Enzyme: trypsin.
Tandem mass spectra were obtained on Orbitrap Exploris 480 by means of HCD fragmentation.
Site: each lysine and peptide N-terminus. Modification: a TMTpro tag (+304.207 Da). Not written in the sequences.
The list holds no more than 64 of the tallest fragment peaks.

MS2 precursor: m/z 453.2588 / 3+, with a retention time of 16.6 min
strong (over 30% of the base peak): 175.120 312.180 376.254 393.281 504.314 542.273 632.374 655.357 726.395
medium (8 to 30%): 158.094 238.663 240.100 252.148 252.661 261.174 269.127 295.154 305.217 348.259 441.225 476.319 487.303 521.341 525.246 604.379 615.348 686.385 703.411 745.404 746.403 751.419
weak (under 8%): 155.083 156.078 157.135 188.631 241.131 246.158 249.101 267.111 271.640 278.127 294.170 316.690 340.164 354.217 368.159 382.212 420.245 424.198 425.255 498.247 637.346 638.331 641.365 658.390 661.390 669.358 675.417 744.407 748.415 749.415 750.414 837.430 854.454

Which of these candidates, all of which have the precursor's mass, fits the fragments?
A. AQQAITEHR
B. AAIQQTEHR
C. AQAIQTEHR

Candidate A, AQQAITEHR. Matching b and y ions: 12 for A, 6 for B and 8 for C.

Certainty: near certain
Marked peaks:
542.27: y4+
376.25: b1+
504.31: b2+
175.12: y1+
312.18: y2+
655.36: y5+
632.37: b3+
726.40: y6+
703.41: b4+
441.23: y3+
295.15: y2-NH3+
305.22: cleaved tag
348.26: a1+
158.09: y1-NH3+
686.39: b4-NH3+
615.35: b3-NH3+
476.32: a2+
604.38: a3+
525.25: y4-NH3+
854.45: y7+
675.42: a4+
368.16: TEH internal
271.64: y4++
638.33: y5-NH3+
837.43: y7-NH3+
249.10: EH-H2O internal
267.11: EH internal
294.17: y2-H2O+
424.20: y3-NH3+
637.35: y5-H2O+